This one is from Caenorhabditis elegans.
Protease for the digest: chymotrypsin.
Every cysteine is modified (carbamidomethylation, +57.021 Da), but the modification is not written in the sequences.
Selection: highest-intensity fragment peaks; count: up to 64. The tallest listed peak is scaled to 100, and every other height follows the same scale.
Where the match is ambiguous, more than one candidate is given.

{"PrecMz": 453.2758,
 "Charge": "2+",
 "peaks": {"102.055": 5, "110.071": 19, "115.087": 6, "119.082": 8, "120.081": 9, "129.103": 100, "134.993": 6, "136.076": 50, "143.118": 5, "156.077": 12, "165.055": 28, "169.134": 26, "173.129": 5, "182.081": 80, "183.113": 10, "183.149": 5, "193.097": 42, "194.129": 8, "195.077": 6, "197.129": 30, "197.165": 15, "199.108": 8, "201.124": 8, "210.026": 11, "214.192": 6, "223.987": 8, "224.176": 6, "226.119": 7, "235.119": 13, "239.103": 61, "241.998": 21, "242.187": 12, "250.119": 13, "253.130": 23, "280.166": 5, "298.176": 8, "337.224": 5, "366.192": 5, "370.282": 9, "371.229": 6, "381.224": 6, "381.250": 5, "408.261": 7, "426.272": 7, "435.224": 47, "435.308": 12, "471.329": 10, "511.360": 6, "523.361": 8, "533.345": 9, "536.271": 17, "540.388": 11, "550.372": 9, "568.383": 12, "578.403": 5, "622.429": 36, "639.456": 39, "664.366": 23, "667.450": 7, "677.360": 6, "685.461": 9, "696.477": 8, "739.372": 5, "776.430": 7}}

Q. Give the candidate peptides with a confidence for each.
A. KIKTPVGY (99%)

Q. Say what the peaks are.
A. y1 182.081 | y2 239.103 | imm Y 136.076 | y4 435.224 | a6 639.456 | y6 664.366 | y5 536.271 | b2 242.187 | b5 568.383 | a5 540.388 | b4 471.329 | b5-18 550.372 | b3 370.282 | int(TPV) 298.176 | b6 667.450 | int(KTPV) 426.272 | b2-18 224.176 | a2 214.192 | int(TPV-18) 280.166